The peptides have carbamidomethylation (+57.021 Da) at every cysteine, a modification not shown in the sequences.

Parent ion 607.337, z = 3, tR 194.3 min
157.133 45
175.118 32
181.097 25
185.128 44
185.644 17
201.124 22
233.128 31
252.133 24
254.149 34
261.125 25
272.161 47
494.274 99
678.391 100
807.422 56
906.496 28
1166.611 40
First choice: ALSLPTAPYVEALTFAR, almost certain
Calculated mass: 1818.9880 Da
Matched intensity: 90%
Cleavages seen: 8 of 16
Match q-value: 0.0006
Measured neutral mass: 1818.989 Da
What each peak is:
157.133 a2
175.118 y1
185.128 b2
201.124 internal-LS
233.128 internal-PY-CO
254.149 b3-H2O
261.125 internal-PY
272.161 b3
494.274 y4
678.391 y6
807.422 y7
906.496 y8
1166.611 y10

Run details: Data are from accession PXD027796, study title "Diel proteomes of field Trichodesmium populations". Experimental condition: organism: Trichodesmium; material: colonies of mixed morphology; setting: open ocean surface, subtropical Atlantic; extract: SDS protein extract, tryptic digest. Proteolysis: trypsin. Spectrometer: Q Exactive HF.